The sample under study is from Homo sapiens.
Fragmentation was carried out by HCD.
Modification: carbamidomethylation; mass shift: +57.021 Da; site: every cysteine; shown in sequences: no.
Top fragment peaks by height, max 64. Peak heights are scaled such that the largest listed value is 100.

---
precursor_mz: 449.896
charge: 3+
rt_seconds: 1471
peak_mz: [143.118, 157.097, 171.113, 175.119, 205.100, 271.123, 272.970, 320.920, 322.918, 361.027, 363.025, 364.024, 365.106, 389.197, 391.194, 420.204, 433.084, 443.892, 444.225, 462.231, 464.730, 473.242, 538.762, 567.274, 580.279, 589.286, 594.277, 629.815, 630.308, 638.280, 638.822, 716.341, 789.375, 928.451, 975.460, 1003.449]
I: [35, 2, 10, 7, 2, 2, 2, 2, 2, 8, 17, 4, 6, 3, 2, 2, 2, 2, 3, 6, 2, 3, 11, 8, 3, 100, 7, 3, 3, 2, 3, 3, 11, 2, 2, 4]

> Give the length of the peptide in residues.
Residue count: 12.

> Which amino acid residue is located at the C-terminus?
Arginine, symbol R.

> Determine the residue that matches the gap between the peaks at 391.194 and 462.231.
The residue mass of alanine (A) is 71.037, which matches the gap of 71.037.

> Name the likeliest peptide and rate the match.
AVTMRPTEASER, 99%

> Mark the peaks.
143.118 (a2), 171.113 (b2), 175.119 (y1), 389.197 (internal-TMR), 391.194 (y3), 443.892 (p-H2O+++), 444.225 (p-H2O+++ M+1), 462.231 (y4), 464.730 (y8-NH3++), 473.242 (y8++), 538.762 (y9++), 580.279 (y10-H2O++), 589.286 (y10++), 629.815 (y11-H2O++), 630.308 (y11-NH3++), 638.822 (y11++), 789.375 (y7), 928.451 (y8-NH3)

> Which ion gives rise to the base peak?
The peak at m/z 589.286 is assigned to y10++, which represents the last 10 residues (TMRPTEASER), charge 2+.

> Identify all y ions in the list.
y1, y3, y4, y7, y8, y9, y10 and y11.

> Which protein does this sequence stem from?
Docking protein 2 (DOK2, O60496), residues 152 to 163.